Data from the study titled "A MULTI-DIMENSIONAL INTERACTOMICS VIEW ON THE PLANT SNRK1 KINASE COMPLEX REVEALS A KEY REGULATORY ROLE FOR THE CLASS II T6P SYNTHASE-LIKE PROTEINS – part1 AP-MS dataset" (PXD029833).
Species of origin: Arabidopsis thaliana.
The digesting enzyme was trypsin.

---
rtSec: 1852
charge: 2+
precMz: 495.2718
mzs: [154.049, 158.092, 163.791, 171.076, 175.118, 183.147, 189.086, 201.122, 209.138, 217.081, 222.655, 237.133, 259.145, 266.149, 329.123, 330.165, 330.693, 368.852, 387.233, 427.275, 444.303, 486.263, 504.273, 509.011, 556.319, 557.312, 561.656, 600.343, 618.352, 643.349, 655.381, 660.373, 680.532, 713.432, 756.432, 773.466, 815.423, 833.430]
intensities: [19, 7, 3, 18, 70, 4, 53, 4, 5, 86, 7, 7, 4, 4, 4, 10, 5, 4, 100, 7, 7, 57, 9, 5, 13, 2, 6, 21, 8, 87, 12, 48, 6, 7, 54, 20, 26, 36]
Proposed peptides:
- SEISELRR (prob. 0.60)
Precursor neutral mass: 988.529 Da
Fragment ions: 387.233 [y6++] | 643.349 [y5-NH3+] | 217.081 [b2+] | 175.118 [y1+] | 486.263 [parent-H2O++] | 756.432 [y6-NH3+] | 189.086 [a2+] | 660.373 [y5+] | 815.423 [b7+] | 773.466 [y6+] | 556.319 [y4-NH3+] | 330.165 [b3+] | 444.303 [y3+] | 427.275 [y3-NH3+] | 158.092 [y1-NH3+] | 330.693 [y5++] | 201.122 [int IS]